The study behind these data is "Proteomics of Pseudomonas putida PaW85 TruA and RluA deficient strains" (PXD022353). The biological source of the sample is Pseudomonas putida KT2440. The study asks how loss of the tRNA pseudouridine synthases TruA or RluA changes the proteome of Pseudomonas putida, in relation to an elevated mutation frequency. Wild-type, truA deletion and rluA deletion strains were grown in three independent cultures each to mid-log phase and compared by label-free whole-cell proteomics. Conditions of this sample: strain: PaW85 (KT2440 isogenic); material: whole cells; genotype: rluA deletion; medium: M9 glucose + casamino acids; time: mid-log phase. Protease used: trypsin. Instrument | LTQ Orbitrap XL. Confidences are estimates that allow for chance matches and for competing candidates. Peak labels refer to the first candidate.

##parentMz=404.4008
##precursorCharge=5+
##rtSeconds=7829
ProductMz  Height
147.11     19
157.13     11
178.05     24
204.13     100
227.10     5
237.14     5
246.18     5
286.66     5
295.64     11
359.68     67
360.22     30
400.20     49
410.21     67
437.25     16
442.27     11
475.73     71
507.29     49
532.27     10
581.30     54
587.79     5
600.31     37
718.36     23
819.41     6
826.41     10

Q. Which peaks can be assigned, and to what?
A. 147.11 y1 +K; 581.30 y4 +YRD; 718.36 y5 +H; 359.68 y5^2; 819.41 y6 +T; 410.21 y6^2; 475.73 y7^2 +M; 532.27 y8^2 +L; 400.20 b3 +YVH; 600.31 b5 +LS; 826.41 b7 +PE; 587.79 y9-H2O^2; 227.10 int PE; 237.14 int VH; 437.25 int VHLS

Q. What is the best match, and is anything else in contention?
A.
* YVHLSPEELMTHYRDK 0.99

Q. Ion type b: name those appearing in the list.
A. b3, b5 and b7.